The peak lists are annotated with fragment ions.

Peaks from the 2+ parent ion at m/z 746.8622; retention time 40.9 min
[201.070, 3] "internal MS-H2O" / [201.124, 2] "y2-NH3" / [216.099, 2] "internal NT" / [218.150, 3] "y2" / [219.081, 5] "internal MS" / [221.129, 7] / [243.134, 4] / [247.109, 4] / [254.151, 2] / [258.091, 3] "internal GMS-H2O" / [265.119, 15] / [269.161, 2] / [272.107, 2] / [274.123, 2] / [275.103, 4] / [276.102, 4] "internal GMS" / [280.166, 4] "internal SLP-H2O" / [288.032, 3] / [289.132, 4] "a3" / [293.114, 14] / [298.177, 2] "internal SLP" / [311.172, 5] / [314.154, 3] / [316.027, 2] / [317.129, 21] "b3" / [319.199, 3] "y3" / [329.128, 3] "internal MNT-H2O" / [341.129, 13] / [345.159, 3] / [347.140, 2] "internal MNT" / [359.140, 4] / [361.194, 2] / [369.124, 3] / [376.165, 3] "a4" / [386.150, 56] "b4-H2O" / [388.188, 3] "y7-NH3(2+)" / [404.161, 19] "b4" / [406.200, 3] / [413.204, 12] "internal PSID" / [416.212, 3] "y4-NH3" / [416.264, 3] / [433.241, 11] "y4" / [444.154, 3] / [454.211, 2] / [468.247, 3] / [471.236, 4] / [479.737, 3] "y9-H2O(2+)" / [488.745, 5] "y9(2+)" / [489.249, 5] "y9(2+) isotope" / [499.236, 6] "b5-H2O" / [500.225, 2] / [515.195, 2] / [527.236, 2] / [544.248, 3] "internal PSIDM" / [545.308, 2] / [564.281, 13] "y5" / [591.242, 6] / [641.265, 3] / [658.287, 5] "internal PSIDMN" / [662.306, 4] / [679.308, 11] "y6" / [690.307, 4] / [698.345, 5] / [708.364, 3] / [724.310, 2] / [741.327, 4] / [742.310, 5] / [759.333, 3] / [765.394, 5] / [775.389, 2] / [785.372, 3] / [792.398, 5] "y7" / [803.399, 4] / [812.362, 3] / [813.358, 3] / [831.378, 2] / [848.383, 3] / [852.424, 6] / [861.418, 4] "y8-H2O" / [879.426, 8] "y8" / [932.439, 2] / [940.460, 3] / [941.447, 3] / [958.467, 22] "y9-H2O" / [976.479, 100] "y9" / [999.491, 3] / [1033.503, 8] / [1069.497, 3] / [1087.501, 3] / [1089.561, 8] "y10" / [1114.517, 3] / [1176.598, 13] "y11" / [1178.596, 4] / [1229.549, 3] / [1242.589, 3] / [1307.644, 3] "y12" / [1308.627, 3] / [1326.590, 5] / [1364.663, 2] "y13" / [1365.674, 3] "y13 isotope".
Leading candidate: (+57.02)-AGMSLPSIDMNTAK, high, 85%; alternatively something unlisted, very low, 15%
Mods: carbamidomethylation on the N-terminus; Elemental formula: C61H105N17O22S2; Precursor mass error: +2.5 ppm; Backbone bonds with an ion: 12 of 13; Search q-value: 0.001; Observed mass: 1491.710 Da; Order taken from the database: A13-K14

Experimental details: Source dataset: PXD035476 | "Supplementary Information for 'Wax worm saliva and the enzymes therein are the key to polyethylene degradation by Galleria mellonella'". This sample is of Galleria mellonella origin. Sample conditions: material: saliva; time: larva; medium: beeswax. Proteolysis was carried out with trypsin. The peptides were measured on Q Exactive HF.